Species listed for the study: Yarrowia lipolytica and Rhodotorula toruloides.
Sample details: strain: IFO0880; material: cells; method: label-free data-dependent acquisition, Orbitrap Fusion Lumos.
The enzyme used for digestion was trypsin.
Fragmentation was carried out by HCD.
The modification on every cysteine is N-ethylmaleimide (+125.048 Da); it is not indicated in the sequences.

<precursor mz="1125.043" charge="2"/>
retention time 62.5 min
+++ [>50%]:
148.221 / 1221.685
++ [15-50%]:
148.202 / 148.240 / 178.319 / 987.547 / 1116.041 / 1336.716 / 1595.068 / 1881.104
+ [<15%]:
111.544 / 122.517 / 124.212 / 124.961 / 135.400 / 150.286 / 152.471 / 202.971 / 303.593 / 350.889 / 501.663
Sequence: DEYGSYVVDPHTAVGLSVANR
Conf.: 60%
Runners-up: other, probability 40%
Measured neutral mass: 2248.071 Da
Peak annotations: 987.55 = y10; 1116.04 = p-H2O^2; 1221.69 = y12; 1336.72 = y13